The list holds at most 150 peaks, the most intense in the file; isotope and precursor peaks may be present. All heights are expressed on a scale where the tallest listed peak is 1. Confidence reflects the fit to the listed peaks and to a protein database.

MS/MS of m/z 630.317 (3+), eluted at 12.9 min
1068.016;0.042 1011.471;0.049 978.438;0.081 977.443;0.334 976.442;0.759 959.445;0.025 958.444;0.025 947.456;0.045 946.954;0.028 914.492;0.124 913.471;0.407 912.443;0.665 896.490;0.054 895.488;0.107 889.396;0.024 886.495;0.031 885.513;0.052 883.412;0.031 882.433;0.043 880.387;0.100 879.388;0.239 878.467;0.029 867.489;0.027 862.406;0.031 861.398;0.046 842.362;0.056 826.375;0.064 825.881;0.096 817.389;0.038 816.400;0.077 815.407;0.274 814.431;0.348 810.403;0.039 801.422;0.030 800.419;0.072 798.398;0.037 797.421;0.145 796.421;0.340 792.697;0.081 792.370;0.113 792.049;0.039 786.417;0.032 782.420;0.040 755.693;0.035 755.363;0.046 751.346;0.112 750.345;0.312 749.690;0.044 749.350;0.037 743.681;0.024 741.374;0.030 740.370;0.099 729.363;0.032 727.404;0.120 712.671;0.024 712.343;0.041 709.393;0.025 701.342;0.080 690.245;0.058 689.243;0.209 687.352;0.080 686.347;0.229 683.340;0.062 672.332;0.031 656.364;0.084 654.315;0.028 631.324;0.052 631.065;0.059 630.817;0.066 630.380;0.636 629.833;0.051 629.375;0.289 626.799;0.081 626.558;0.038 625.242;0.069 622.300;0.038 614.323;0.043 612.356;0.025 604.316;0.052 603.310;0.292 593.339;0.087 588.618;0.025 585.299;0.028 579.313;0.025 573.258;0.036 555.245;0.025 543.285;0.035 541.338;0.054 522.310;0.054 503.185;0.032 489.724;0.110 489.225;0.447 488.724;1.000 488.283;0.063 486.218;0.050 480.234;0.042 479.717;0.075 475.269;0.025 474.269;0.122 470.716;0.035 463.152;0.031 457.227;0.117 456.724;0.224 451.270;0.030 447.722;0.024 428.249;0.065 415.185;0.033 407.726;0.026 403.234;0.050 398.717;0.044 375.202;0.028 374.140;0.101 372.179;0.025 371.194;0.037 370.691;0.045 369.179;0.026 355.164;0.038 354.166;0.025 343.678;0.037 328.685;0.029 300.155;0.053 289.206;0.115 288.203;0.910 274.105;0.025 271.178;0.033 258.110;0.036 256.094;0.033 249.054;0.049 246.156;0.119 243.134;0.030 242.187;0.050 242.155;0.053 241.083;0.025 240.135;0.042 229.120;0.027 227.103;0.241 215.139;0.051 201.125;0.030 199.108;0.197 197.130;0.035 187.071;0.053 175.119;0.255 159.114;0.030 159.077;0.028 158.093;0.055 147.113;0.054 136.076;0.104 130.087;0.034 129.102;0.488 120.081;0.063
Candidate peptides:
1. LKGEIDASVPEM[+15.9949]EADLR - almost certain
Modified residues: oxidation on M12 | Backbone bonds with an ion: 14 of 16 | Measured neutral mass: 1887.929 Da | Residues whose order the peaks leave open: L1-K2, G3-E4
Peak annotations:
- 158.093: y1-NH3
- 159.077: int(AS)
- 175.119: y1
- 187.071: int(GE)
- 197.130: int(VP)
- 199.108: int(PE-CO)
- 201.125: int(ID-CO)
- 215.139: int(EI-CO)
- 227.103: int(PE)
- 229.120: int(ID)
- 242.187: b2
- 243.134: int(EI)
- 256.094: int(DAS-H2O)
- 271.178: y2-NH3
- 274.105: int(DAS)
- 288.203: y2
- 289.206: y2 iso1
- 300.155: int(GEI)
- 328.685: b6²⁺
- 374.140: int(PEM[+15.9949])
- 398.717: b8-H2O²⁺
- 403.234: y3
- 415.185: int(GEID)
- 428.249: b4
- 456.724: y8-CH4SO²⁺
- 457.227: y8-CH4SO²⁺ iso1
- 463.152: int(M[+15.9949]EAD)
- 474.269: y4
- 475.269: y4 iso1
- 479.717: y8-H2O²⁺
- 488.724: y8²⁺
- 489.225: y8²⁺ iso1
- 489.724: y8²⁺ iso2
- 503.185: int(PEM[+15.9949]E)
- 541.338: b5
- 573.258: y10-NH3²⁺
- 585.299: y5-H2O
- 603.310: y5
- 604.316: y5 iso1
- 656.364: b6
- 686.347: y6-CH4SO
- 687.352: y6-CH4SO iso1
- 689.243: int(PEM[+15.9949]EAD)
- 690.245: int(PEM[+15.9949]EAD) iso1
- 709.393: b7-H2O
- 727.404: b7
- 750.345: y6
- 751.346: y6 iso1
- 792.370: b15-H2O²⁺
- 796.421: b8-H2O
- 797.421: b8-H2O iso1
- 814.431: b8
- 879.388: y7
- 880.387: y7 iso1
- 895.488: b9-H2O
- 896.490: b9-H2O iso1
- 912.443: y8-CH4SO
- 976.442: y8
- 977.443: y8 iso1
- 978.438: y8 iso2

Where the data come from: Proteins were subjected to digestion with trypsin. How were the ions fragmented? By HCD.